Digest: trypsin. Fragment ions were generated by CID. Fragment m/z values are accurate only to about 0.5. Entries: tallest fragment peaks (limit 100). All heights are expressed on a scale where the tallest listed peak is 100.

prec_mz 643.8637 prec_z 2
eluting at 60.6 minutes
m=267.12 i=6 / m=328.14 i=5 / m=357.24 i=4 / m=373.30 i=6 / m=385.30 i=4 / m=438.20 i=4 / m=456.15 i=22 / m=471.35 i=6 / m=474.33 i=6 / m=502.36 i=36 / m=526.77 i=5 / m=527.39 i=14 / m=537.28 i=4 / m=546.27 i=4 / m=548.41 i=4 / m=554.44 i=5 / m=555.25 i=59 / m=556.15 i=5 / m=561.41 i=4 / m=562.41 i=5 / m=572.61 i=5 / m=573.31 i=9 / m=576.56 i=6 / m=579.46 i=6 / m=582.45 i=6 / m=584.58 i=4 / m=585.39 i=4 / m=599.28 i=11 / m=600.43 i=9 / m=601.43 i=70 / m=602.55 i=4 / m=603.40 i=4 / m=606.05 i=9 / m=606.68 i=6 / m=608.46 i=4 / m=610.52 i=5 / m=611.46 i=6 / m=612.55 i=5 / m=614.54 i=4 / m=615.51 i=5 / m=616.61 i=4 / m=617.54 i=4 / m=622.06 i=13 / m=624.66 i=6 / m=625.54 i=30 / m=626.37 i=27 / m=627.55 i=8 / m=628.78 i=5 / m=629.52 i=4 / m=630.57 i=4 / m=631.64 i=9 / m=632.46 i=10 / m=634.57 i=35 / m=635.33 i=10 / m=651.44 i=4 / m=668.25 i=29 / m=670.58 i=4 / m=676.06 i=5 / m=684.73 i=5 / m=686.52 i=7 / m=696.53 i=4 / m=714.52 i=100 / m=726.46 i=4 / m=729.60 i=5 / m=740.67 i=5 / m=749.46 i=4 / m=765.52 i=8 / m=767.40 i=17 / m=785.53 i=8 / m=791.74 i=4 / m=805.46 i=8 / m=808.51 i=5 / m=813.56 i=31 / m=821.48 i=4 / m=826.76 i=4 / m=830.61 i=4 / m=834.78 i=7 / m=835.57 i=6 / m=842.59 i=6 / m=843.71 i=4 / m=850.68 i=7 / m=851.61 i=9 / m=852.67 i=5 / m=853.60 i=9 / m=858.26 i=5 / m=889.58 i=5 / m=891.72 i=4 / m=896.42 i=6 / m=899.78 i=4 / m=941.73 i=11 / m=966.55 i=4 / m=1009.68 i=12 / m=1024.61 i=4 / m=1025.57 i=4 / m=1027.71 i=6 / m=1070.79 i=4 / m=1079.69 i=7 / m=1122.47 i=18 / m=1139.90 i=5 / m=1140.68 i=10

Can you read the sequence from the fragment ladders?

Precursor neutral mass is 1285.713 Da (m/z 643.8637, charge state 2+).

y ladder, starting at 19.018 for water plus a proton, read from the C-terminus:
y(n) 373.30: +354.28 = residues left unassigned
y(n) 502.36: +129.06 = E
y(n) 601.43: +99.07 = V
y(n) 714.52: +113.09 = L/I
y(n) 813.56: +99.04 = V
y(n) 941.73: +128.17 = K/Q
What is left from the last y ion to MH+: 344.99 = residues left unassigned

Series: b; read from: N-terminus; start: a proton (1.007):
b(n) 573.31: +572.30 = residues left unassigned
b(n) 785.53: +212.22 = possibly D + P, or L/I + V (order not shown)
b(n) 1140.68: +355.15 = residues left unassigned
(MH+ - H2O) less the final b ion: 128.03 = K/Q

Between the cleavages of b 1140.68 and y 373.30, by the precursor mass: 226.25 = possibly E + P, or L/I + L/I (order not shown)

What the steps support is [344.99 Da](K/Q)VLVE[226.25 Da](K/Q); they leave the rest open. L = Leu or Ile.

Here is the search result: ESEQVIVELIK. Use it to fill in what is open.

ESE weighs 345.117, for the gap of 344.99.
LI weighs 226.168, for the gap of 226.25.
Peptide mass: 1285.713 Da (calculated).

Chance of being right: 95%
Other possibilities: ESEQVIVELLK, probability 5%
Fragment matches for the leading candidate:
* 373.30 = y3
* 502.36 = y4
* 601.43 = y5
* 714.52 = y6
* 813.56 = y7
* 941.73 = y8
* 573.31 = b5
* 785.53 = b7
* 1140.68 = b10
* 696.53 = y6-H2O
* 328.14 = b3-H2O
* 456.15 = b4-H2O
* 555.25 = b5-H2O
* 767.40 = b7-H2O
* 896.42 = b8-H2O
* 634.57 = prec-H2O^2
* 556.15 = b5-H2O 13C
* 602.55 = y5 13C